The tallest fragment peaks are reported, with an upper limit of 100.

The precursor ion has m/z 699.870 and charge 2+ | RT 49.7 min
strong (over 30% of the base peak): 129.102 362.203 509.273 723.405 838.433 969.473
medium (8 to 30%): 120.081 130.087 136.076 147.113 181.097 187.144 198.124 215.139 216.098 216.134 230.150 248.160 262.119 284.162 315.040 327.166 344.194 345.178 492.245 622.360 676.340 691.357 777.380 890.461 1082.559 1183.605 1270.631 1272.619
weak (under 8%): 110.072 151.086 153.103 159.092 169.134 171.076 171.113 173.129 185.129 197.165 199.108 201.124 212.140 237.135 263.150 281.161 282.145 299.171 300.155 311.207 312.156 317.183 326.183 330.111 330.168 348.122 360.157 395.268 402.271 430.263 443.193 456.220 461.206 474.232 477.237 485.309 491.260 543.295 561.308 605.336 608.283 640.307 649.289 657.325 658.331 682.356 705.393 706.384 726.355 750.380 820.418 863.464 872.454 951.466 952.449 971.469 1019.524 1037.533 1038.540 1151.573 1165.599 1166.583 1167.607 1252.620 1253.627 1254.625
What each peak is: 129.102 (y1-H2O) | 969.473 (y8) | 723.405 (y6) | 362.203 (y3) | 838.433 (y7) | 509.273 (y4) | 248.160 (y2) | 1270.631 (y11) | 1183.605 (y10) | 345.178 (y3-NH3) | 198.124 (b2-H2O) | 120.081 (immonium F) | 147.113 (y1) | 130.087 (y1-NH3) | 1082.559 (y9) | 622.360 (y5) | 216.134 (b2) | 676.340 (b6) | 187.144 (internal TL-CO) | 890.461 (b8) | 230.150 (y2-H2O) | 492.245 (y4-NH3) | 691.357 (prec-NH3++) | 344.194 (y3-H2O) | 777.380 (b7) | 262.119 (internal FN) | 215.139 (internal TL) | 216.098 (internal NT) | 1166.583 (y10-NH3) | 1254.625 (b11 2nd isotope) | 312.156 (internal DTL-H2O) | 1253.627 (b11 isotope) | 402.271 (a4) | 317.183 (b3) | 820.418 (y7-H2O) | 199.108 (b2-NH3) | 872.454 (b8-H2O) | 430.263 (b4) | 705.393 (y6-H2O) | 1165.599 (y10-H2O) | 1252.620 (b11) | 491.260 (y4-H2O) | 1151.573 (b10) | 951.466 (y8-H2O) | 300.155 (b3-NH3) | 461.206 (internal TLMD) | 952.449 (y8-NH3) | 1019.524 (b9-H2O) | 706.384 (y6-NH3) | 561.308 (b5) | 330.168 (internal DTL) | 477.237 (internal DTLF) | 1037.533 (b9) | 543.295 (b5-H2O) | 330.111 (internal MDT-H2O) | 360.157 (internal LMD) | 658.331 (b6-H2O) | 348.122 (internal MDT) | 605.336 (y5-NH3) | 299.171 (b3-H2O)
Leading candidate: KSTLMDTLFNTK
Est. probability: 0.99
Modified residues: none
Elemental formula: C61H103N15O20S
Cleavages seen: 11 of 11

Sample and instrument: The material is from Homo sapiens. The peptide ions were fragmented by HCD.